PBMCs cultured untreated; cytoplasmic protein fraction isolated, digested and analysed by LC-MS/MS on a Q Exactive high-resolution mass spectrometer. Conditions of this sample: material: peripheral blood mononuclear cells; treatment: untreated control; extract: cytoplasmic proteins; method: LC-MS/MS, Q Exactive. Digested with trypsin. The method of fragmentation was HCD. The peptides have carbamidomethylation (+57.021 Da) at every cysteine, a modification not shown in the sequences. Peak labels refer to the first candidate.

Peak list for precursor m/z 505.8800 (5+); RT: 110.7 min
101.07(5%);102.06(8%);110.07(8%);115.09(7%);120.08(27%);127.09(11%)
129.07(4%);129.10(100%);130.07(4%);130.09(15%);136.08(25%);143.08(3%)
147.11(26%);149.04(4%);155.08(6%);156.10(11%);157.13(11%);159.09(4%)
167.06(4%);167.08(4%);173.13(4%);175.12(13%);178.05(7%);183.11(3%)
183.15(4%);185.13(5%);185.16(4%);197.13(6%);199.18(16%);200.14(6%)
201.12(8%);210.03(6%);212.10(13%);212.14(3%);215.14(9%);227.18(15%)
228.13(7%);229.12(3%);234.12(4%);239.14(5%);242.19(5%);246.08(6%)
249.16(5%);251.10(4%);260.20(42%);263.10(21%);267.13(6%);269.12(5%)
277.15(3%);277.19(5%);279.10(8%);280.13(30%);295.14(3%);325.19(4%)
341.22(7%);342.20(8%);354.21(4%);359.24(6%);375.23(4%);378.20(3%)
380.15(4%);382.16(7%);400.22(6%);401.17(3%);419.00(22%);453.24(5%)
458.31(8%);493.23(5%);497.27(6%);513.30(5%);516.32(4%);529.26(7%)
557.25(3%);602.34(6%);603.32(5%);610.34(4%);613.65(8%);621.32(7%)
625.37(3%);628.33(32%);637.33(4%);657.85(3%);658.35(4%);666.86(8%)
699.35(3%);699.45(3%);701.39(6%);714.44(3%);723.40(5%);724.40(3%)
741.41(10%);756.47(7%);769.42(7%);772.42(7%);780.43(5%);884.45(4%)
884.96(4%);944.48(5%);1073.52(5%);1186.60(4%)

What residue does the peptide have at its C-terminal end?
It is lysine (K).

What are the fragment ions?
147.11 (y1), 260.20 (y2), 375.23 (y3), 699.45 (y6), 756.47 (y7), 516.32 (y9^2), 602.34 (y11^2), 666.86 (y12^2), 723.40 (y13^2), 780.43 (y14^2), 400.22 (b4), 513.30 (b5), 628.33 (b6), 741.41 (b7), 129.10 (y1-18), 130.09 (y1-17), 242.19 (y2-18), 341.22 (y6-18^2), 657.85 (y12-18^2), 658.35 (y12-17^2), 724.40 (b7-17), 269.12 (internal GPN), 325.19 (internal PNL), 342.20 (internal LDI), 401.17 (internal GDLD), 102.06 (E immonium), 120.08 (F immonium)

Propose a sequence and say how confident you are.
VKGDLDIAGPNLEGDFKGPKVDIK (prob. 0.99)